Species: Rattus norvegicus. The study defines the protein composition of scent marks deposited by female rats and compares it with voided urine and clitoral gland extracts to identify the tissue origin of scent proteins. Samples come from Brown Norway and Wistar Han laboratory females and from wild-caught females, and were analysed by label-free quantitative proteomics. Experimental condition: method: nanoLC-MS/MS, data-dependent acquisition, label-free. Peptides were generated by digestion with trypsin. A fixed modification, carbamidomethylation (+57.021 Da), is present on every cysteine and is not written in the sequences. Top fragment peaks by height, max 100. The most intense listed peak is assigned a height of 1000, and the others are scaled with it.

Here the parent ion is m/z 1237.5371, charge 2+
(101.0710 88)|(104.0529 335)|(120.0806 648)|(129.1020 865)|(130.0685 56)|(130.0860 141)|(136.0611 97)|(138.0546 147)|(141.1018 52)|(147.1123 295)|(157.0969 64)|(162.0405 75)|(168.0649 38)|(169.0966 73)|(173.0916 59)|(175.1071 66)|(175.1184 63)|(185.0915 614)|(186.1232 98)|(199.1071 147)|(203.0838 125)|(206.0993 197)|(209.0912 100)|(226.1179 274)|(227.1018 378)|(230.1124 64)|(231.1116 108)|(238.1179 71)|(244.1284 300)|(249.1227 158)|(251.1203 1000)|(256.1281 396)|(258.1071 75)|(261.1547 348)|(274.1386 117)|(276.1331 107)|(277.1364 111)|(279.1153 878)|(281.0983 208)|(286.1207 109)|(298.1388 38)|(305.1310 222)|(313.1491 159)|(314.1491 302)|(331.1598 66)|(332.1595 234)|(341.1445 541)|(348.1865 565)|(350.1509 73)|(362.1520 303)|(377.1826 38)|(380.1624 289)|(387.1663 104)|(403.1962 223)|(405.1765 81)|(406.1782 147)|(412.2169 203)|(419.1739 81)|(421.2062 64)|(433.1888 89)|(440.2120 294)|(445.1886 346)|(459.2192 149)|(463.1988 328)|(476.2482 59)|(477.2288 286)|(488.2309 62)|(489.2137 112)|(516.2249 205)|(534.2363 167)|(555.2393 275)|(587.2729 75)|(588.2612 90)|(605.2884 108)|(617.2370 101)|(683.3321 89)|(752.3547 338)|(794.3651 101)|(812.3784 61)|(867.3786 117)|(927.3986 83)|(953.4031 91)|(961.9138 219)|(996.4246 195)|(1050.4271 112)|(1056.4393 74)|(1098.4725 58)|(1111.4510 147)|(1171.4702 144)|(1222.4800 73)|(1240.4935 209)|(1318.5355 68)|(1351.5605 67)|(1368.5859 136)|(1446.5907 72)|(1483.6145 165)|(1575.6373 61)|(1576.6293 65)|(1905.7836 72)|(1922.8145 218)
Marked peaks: 147.1123: y1 +K | 261.1547: y2 +N | 348.1865: y3 +S | 477.2288: y4 +E | 605.2884: y5 +Q | 752.3547: y6 +F | 867.3786: y7 +D | 996.4246: y8 +E | 1111.4510: y9 +D | 1240.4935: y10 +E | 1368.5859: y11 +K | 1483.6145: y12 +D | 1922.8145: y16 | 961.9138: y16++ | 1098.4725: y19++ +TTA | 279.1153: b2 +MF | 380.1624: b3 +T | 129.1020: y1-H2O | 130.0860: y1-NH3 | 244.1284: y2-NH3 | 331.1598: y3-NH3 | 459.2192: y4-H2O | 587.2729: y5-H2O | 588.2612: y5-NH3 | 1222.4800: y10-H2O | 1351.5605: y11-NH3 | 1905.7836: y16-NH3 | 953.4031: y16-NH3++ | 362.1520: b3-H2O | 463.1988: b4-H2O | 534.2363: b5-H2O | 251.1203: a2 | 141.1018: internal AP-CO | 169.0966: internal AP | 173.0916: internal TA | 199.1071: internal PE-CO | 209.0912: internal PE-H2O | 227.1018: internal PE | 230.1124: internal QE-CO | 231.1116: internal FT-H2O | 249.1227: internal FT | 256.1281: internal TTA-H2O | 258.1071: internal QE | 274.1386: internal TTA | 276.1331: internal FQ | 298.1388: internal APE | 341.1445: internal PEN | 387.1663: internal FQE-H2O | 405.1765: internal FQE | 421.2062: internal FTTA | 440.2120: internal PENV | 555.2393: internal PENVD | 683.3321: internal PENVDK | 101.0710: immonium Q | 104.0529: immonium M | 120.0806: immonium F
Peptide: MFTTAPENVDKEDEDFQESNK (99%)
Modifications: none | Formula: C104H156N26O42S | Mass error: +0.2 ppm | Cleavages seen: 15 of 20 | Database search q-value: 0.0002 | From protein: Ceruloplasmin (Cp, P13635) | Protein positions: 593-613 | Order not shown by the fragments: M1-F2, T4-A5, P6-V9